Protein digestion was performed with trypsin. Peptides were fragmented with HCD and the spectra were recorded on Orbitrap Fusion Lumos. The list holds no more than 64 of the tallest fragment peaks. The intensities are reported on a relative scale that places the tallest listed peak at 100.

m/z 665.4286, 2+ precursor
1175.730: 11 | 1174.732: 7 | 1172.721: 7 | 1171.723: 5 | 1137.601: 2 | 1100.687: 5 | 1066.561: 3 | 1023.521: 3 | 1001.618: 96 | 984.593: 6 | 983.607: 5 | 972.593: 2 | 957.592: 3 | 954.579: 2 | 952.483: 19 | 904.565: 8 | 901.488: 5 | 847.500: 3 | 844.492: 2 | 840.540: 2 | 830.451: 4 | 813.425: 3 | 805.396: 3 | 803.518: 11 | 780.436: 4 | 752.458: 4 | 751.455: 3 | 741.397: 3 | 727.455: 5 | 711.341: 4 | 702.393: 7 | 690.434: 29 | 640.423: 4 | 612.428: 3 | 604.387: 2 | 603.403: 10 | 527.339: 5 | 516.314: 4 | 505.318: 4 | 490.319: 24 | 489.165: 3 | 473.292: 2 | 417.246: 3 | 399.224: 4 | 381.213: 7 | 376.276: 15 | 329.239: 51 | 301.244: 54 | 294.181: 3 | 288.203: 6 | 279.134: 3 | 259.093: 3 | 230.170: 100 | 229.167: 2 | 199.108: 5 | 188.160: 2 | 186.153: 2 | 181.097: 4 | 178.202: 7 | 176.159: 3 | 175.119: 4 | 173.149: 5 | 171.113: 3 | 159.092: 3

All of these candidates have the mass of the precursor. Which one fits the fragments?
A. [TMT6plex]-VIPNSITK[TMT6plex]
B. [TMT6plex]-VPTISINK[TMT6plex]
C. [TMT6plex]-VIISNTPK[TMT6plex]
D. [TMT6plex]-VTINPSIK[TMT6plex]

B, sequence [TMT6plex]-VPTISINK[TMT6plex]. The b and y ions that match come to 4 for A, 13 for B, 4 for C and 4 for D.

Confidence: 99%
Matched peaks: 171.113: internal-PT-CO, 181.097: internal-PT-H2O, 199.108: internal-PT, 230.170: intact tag, 301.244: a1, 329.239: b1, 376.276: y1, 399.224: internal-PTIS, 473.292: y2-NH3, 490.319: y2, 527.339: b3, 603.403: y3, 612.428: a4, 640.423: b4, 690.434: y4, 727.455: b5, 803.518: y5, 840.540: b6, 904.565: y6, 954.579: b7, 983.607: y7-H2O, 984.593: y7-NH3, 1001.618: y7